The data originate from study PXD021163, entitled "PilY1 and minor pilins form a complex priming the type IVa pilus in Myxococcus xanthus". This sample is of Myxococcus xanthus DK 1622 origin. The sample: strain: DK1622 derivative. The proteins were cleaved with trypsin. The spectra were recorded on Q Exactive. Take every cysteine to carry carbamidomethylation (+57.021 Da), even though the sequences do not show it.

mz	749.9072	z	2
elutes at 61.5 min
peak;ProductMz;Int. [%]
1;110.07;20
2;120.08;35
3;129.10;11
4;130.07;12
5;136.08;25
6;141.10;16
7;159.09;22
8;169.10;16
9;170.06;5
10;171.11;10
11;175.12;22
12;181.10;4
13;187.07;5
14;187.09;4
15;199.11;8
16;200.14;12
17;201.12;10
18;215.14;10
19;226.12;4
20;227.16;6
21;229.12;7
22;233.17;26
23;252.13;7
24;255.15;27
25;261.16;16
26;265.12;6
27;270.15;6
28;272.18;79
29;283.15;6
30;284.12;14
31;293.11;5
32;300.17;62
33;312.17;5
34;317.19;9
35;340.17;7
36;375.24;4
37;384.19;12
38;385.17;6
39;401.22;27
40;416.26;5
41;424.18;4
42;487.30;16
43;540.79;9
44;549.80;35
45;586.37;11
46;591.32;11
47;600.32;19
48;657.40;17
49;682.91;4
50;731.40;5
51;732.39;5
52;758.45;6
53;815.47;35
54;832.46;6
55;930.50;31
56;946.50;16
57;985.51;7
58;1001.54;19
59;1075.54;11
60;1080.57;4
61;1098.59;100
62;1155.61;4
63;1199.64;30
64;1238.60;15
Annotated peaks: [(141.10, "int PA-CO"), (159.09, "W immonium"), (169.10, "int PA"), (171.11, "int AV"), (175.12, "y_1+"), (181.10, "int TP-H2O"), (187.07, "int AD"), (199.11, "int TP"), (215.14, "int LT"), (252.13, "int TPA-H2O"), (270.15, "int TPA"), (272.18, "a_2+"), (284.12, "int PAD"), (300.17, "b_2+"), (317.19, "y_3+"), (401.22, "b_3+"), (416.26, "y_4+"), (487.30, "y_5+"), (540.79, "y_12-H2O++"), (549.80, "y_12++"), (586.37, "y_6+"), (591.32, "y_13-H2O++"), (600.32, "y_13++"), (657.40, "y_7+"), (758.45, "y_8+"), (815.47, "y_9+"), (930.50, "y_10+"), (1001.54, "y_11+"), (1080.57, "y_12-H2O+"), (1098.59, "y_12+"), (1199.64, "y_13+")]
Best match: WLTPADGTAVAVAAR, probability 0.99
Calculated mass: 1497.7940 Da; Matched intensity: 66%; Bonds covered: 12 of 14; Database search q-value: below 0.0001; From protein: Flagellar motor switch protein FliM (MXAN_2445, Q1D9K8); Location: 73-87; Taxon: Myxococcus xanthus; Observed mass: 1497.800 Da; Order not shown by the fragments: W1-L2